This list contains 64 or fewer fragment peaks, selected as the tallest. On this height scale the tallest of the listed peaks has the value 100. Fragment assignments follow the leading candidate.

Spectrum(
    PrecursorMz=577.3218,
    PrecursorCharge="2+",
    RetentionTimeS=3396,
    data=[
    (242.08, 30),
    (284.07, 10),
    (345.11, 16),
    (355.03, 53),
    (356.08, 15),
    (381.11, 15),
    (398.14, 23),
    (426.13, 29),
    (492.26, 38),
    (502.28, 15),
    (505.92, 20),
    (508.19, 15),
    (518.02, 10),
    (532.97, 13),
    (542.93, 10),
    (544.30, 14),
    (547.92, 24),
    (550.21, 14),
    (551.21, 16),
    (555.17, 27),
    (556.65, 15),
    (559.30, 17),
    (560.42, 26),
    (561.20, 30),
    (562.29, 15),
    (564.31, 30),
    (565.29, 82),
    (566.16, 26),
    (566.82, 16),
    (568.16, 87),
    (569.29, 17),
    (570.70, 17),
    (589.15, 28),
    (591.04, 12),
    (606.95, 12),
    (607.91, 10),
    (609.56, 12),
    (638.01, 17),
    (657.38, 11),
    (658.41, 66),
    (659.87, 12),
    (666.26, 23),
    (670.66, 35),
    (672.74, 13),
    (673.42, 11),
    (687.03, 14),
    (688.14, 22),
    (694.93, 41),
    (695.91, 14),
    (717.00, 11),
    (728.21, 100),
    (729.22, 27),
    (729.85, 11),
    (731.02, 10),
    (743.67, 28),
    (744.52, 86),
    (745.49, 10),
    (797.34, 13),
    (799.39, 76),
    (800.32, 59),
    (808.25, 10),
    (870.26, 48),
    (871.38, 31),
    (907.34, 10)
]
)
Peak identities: 345.11: y3; 508.19: y4; 565.29: y5; 728.21: y6; 799.39: y7; 870.26: y8; 492.26: y9++; 284.07: b3; 355.03: b4; 426.13: b5; 589.15: b6; 568.16: p-H2O++; 356.08: b4 M+1; 566.16: y5 M+1; 729.22: y6 M+1; 871.38: y8 M+1
Interpretation: LGLAAYGYGIR - 99%
Explained intensity: 41% | Bonds covered: 7 of 10 | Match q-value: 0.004 | Precursor neutral mass: 1152.629 Da | Peptide ends: one end was not made by the enzyme | Stretches of unproven order: L1-G2, G9-R11

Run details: Protease used: trypsin. Fragmentation type: CID. Fragment masses are of low resolution, good to about 0.5 m/z.